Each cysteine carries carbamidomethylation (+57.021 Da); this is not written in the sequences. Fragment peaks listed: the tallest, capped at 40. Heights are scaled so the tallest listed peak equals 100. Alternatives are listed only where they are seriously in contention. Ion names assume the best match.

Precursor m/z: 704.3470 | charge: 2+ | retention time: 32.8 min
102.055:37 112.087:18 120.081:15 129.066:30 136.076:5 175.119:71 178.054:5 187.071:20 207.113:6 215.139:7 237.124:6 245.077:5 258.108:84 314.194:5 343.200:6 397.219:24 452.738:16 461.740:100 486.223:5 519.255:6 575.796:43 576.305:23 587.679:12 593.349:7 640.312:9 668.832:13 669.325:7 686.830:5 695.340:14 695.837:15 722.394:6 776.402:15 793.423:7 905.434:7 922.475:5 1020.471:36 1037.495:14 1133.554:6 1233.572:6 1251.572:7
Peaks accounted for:
mz,ion
175.119,y1
593.349,y4
722.394,y5
793.423,y6
397.219,y6²⁺
922.475,y7
461.740,y7²⁺
1037.495,y8
519.255,y8²⁺
575.796,y9²⁺
640.312,y10²⁺
668.832,y11²⁺
129.066,b2
258.108,b3
486.223,b5
1233.572,b11
314.194,y2-NH3
776.402,y6-NH3
905.434,y7-NH3
452.738,y7-H2O²⁺
1020.471,y8-NH3
1133.554,y9-NH3
695.340,prec-H2O²⁺
695.837,prec-NH3²⁺
187.071,internal GE
245.077,internal DE
102.055,E immonium
112.087,R-NH3 immonium
136.076,Y immonium
Sequence: AGEIDEAEYVRR
Posterior probability: 0.99
Theoretical neutral mass: 1406.6790 Da
Explained intensity: 86%
Cleavages seen: 9 of 11
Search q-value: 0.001
Precursor neutral mass: 1406.679 Da
Stretches of unproven order: Y9-R11

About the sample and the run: Experimental condition: organism: Mycobacterium smegmatis; material: cell lysate immunoprecipitate; treatment: anti-FLAG pull-down; time: 12 h growth. Protease: trypsin. MS instrument: orbitrap | fragmentation: HCD.